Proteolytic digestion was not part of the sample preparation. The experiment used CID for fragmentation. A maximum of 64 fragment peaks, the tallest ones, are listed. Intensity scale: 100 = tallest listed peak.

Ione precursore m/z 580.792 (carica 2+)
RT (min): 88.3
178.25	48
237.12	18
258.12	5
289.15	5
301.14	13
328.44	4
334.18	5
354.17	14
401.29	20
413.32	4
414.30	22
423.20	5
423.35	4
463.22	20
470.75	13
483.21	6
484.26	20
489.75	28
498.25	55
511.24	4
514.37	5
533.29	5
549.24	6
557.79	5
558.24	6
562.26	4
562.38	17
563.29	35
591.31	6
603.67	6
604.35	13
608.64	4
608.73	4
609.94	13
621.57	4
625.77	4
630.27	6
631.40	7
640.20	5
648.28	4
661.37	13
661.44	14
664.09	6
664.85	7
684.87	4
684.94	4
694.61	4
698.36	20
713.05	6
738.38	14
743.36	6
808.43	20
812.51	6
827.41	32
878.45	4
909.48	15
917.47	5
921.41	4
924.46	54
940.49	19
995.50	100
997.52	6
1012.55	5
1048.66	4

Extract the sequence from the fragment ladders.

The precursor at m/z 580.792 with charge 2+ has a neutral mass of 1159.569 Da.

y-ion series, C-terminus onward, starting at 19.018 (water plus a proton):
y2 237.12: +218.10 = a gap that could be A + F
y3 423.20: +186.08 = W
y5 698.36: +275.16 = a gap that could be F + K
y6 827.41: +129.05 = E
y7 940.49: +113.08 = L/I
y8 997.52: +57.03 = G
Gap from the last y ion to MH+: 163.06 = Y

b ladder, starting at 1.007 for a proton, read from the N-terminus:
b(n) 334.18: +333.17 = a gap that this step does not resolve
b(n) 463.22: +129.04 = E
b(n) 591.31: +128.09 = K
b(n) 738.38: +147.07 = F
b(n) 924.46: +186.08 = W
b(n) 995.50: +71.04 = A
Subtract the last b ion from the whole peptide (MH+, less water): 147.07 = F

Spectrum assigned to YGLEKFWAF (calc. 1159.570 Da). The ladders do not distinguish L from I.

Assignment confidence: 0.99
Interpreted peaks:
y2: 237.12
y3: 423.20
y5: 698.36
y6: 827.41
y7: 940.49
y7^2+: 470.75
y8: 997.52
b3: 334.18
b4: 463.22
b5: 591.31
b6: 738.38
b7: 924.46
b8: 995.50
b8^2+: 498.25
internal WA: 258.12
internal KFWA: 533.29
Further peaks fit a co-eluting peptide: RYLDLFTSF, 2+, precursor 581.30. Ions: y3 354.17, b5 661.37, b6 808.43, b7 909.48